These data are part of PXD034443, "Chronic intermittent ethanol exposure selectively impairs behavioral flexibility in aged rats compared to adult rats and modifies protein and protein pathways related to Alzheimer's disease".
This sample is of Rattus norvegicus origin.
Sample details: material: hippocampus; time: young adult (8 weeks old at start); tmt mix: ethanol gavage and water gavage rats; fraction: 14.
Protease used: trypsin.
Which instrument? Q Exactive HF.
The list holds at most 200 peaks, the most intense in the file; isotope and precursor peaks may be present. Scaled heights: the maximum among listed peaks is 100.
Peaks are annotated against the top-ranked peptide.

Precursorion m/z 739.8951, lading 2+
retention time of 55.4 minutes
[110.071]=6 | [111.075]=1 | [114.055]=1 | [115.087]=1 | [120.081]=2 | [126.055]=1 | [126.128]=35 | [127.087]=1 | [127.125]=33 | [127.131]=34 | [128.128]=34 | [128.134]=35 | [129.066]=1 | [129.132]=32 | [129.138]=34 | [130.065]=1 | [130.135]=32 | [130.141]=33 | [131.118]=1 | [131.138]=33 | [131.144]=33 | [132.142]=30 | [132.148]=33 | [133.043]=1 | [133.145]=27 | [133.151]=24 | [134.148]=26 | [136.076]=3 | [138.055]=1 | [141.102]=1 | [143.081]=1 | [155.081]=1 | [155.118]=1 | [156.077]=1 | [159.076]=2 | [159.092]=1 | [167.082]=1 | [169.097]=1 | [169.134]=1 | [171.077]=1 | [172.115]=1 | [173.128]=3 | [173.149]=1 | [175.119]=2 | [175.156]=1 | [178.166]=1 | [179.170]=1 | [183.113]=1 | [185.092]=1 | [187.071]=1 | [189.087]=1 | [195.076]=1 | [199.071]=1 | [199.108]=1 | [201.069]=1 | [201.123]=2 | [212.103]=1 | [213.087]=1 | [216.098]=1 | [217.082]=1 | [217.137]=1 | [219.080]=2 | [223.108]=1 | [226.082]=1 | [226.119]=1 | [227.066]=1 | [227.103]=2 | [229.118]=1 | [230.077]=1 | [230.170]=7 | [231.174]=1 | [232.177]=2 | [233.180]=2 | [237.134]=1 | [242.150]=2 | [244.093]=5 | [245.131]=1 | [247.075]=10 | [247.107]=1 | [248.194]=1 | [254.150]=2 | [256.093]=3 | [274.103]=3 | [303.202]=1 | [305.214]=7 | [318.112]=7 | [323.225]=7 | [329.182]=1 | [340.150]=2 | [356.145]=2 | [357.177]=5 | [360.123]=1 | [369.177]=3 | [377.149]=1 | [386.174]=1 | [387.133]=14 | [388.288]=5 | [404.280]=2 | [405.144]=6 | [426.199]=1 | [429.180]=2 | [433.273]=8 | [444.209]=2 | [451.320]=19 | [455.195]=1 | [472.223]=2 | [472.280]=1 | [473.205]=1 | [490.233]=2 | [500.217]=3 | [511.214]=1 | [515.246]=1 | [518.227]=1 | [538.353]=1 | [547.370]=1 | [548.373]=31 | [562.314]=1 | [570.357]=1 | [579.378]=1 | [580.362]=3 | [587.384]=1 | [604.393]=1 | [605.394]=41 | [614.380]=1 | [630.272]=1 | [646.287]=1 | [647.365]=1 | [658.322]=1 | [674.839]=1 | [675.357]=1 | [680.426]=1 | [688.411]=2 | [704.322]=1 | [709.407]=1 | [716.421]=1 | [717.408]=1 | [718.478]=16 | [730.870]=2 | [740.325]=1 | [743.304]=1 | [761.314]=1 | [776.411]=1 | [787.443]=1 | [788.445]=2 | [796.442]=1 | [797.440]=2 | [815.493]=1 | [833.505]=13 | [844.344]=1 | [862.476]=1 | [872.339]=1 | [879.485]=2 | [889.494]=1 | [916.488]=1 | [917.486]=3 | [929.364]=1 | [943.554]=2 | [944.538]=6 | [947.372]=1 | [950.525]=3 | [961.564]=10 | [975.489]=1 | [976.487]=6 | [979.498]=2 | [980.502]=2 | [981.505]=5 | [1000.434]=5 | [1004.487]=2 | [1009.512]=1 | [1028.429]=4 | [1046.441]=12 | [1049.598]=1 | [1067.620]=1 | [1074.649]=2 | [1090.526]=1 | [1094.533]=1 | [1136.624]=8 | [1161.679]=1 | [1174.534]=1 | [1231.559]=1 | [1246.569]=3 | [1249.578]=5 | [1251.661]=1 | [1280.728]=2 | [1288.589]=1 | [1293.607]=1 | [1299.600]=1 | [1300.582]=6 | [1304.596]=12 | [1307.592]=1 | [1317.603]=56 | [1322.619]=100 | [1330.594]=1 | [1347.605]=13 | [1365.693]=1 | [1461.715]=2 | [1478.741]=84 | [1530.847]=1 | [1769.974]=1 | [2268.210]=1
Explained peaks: 451.320 = y1 +K(+304.21) | 548.373 = y2 +P | 605.394 = y3 +G | 718.478 = y4 +L | 833.505 = y5 +D | 961.564 = y6 +Q | 1074.649 = y7 +I | 1161.679 = y8 +S | 247.075 = b2 +MD | 318.112 = b3 +A | 405.144 = b4 +S | 518.227 = b5 +I | 646.287 = b6 +Q | 761.314 = b7 +D | 587.384 = y3-H2O | 815.493 = y5-H2O | 943.554 = y6-H2O | 944.538 = y6-NH3 | 472.280 = y6-H2O++ | 387.133 = b4-H2O | 500.217 = b5-H2O | 743.304 = b7-H2O | 219.080 = a2 | 377.149 = a4 | 490.233 = a5 | 256.093 = internal-DAS-H2O | 274.103 = internal-DAS | 329.182 = internal-SIQ | 357.177 = internal-IQD | 444.209 = internal-SIQD | 305.214 = tag ion | 126.128 = tag reporter | 127.125 = tag reporter | 127.131 = tag reporter | 128.128 = tag reporter | 128.134 = tag reporter | 129.132 = tag reporter | 129.138 = tag reporter | 130.135 = tag reporter | 130.141 = tag reporter | 131.138 = tag reporter | 131.144 = tag reporter | 132.142 = tag reporter | 132.148 = tag reporter | 133.145 = tag reporter | 133.151 = tag reporter | 134.148 = tag reporter
Assignment: MDASIQDLGPK(+304.21)
Posterior probability: 99%
Calculated mass: 1477.7771 Da | Precursor mass error: -1.0 ppm | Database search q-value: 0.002 | Precursor neutral mass: 1477.776 Da | Residues the ladder does not order: M1-D2